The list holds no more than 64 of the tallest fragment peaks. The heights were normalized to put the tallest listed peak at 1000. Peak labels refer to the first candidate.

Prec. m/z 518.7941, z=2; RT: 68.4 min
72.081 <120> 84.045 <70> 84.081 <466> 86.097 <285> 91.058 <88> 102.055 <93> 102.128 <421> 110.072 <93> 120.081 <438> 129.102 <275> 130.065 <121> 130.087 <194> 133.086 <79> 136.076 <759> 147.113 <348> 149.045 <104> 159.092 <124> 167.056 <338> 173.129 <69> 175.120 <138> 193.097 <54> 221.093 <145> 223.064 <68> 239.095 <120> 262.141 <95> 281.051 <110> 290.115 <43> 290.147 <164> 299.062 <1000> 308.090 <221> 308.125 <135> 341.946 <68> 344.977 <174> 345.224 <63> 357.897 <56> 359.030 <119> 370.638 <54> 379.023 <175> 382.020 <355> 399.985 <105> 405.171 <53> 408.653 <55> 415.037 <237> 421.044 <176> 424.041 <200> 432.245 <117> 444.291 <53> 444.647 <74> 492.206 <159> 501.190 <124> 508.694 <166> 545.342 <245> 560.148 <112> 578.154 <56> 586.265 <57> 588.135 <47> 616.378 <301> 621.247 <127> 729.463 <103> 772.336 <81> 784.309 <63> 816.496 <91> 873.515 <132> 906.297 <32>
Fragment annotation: 175.120 = y1 +R; 345.224 = y3 +IG; 444.291 = y4 +V; 545.342 = y5 +T; 616.378 = y6 +A; 729.463 = y7 +L; 816.496 = y8 +S; 873.515 = y9 +G; 221.093 = b2 +YG; 308.125 = b3 +S; 290.115 = b3-H2O; 193.097 = a2; 72.081 = immonium V; 86.097 = immonium L/I; 136.076 = immonium Y
Sequence: YGSLATVIGR 0.99
Formula: C46H77N13O14; Theoretical neutral mass: 1035.5713 Da; Explained intensity: 25%; Bonds covered: 8 of 9; Source protein: phosphoglycerate mutase (2,3-diphosphoglycerate-independent) (8034180, B7Q0R0); Protein positions: 175-184; Precursor neutral mass: 1035.574 Da

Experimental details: Experimental condition: organism: Ixodes scapularis; material: saliva. Proteins were proteolysed with trypsin. The instrument was Q Exactive.